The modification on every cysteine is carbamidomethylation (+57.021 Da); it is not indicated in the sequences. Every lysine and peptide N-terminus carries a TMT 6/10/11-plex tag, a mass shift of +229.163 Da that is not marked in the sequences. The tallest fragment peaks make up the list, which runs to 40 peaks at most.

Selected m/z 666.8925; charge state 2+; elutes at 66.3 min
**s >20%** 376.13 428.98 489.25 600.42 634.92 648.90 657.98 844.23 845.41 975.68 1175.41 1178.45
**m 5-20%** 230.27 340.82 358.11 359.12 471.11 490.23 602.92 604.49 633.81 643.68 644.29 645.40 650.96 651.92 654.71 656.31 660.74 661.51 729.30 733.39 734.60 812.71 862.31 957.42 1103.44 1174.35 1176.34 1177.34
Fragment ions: 376.13 y_1, 489.25 y_2, 604.49 y_3, 733.39 y_4, 862.31 y_5, 975.68 y_6, 358.11 b_1, 471.11 b_2, 600.42 b_3, 729.30 b_4, 844.23 b_5, 957.42 b_6, 657.98 parent-H2O(2+), 490.23 y_2 iso1, 845.41 b_5 iso1
Sequences that fit: {"QLEEDLK": 0.60, "QLEEDIK": 0.40}
I/L variants: identical fragment masses.
Measured neutral mass: 1331.770 Da

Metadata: Species in the dataset: Homo sapiens and Mus musculus. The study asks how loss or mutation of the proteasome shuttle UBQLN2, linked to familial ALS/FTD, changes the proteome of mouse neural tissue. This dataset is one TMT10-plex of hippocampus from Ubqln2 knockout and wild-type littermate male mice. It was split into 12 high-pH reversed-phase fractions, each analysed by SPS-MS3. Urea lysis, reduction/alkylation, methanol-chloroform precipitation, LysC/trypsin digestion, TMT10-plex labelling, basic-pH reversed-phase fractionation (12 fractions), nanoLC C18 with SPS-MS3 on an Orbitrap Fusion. Conditions of this sample: material: hippocampus; tmt channels: Ubqln2 knockout and wild type littermates mixed; method: TMT10-plex SPS-MS3, Orbitrap Fusion; fraction: 8. Digest: trypsin. Note that fragmentation was by CID. Fragments were measured at unit resolution, so match them within 0.5 m/z.